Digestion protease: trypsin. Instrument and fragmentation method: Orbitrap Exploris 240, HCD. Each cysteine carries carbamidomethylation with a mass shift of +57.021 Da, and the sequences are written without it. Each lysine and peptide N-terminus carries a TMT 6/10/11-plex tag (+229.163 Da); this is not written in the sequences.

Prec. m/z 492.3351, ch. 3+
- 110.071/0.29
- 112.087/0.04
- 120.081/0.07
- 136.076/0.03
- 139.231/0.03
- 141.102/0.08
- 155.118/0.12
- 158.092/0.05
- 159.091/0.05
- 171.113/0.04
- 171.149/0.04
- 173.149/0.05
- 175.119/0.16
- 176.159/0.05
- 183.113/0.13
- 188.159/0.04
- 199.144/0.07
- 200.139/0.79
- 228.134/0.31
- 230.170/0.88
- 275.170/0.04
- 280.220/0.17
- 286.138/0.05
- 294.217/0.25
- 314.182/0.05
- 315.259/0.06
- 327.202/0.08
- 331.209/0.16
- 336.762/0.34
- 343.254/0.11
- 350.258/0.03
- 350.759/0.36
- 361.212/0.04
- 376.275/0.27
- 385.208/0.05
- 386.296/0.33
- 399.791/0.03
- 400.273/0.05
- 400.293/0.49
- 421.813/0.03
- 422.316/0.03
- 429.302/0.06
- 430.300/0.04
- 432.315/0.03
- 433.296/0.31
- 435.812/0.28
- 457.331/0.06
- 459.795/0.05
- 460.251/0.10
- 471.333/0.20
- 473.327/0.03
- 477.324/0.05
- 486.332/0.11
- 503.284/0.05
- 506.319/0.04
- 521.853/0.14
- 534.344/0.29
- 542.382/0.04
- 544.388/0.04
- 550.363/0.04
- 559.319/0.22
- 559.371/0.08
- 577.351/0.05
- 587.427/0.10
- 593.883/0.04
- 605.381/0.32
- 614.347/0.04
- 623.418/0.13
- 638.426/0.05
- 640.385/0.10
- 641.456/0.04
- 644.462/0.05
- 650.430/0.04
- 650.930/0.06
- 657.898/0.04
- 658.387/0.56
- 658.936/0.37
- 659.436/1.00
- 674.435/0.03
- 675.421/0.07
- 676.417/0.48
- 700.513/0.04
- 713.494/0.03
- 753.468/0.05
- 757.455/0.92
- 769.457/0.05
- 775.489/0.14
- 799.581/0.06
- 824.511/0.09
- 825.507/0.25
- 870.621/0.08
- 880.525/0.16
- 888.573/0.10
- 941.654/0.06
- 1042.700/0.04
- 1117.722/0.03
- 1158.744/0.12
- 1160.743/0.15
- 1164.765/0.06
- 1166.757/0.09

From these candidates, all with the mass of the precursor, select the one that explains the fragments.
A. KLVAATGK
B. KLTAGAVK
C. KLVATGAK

Choice A, KLVAATGK. Tally of matched b and y ions: 20 for A, 9 for B and 15 for C.

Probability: 99%
Annotated peaks:
mz,ion
230.17,cleaved tag
400.29,b3 2+
676.42,y5
350.76,b2 2+
605.38,y4
433.30,y2
534.34,y3
435.81,b4 2+
376.28,y1
294.22,b1 2+
471.33,b5 2+
521.85,b6 2+
775.49,y6
486.33,precursor-H2O 3+
888.57,y7
587.43,b1
870.62,b4
799.58,b3
941.65,b5
1042.70,b6
550.36,b7 2+
700.51,b2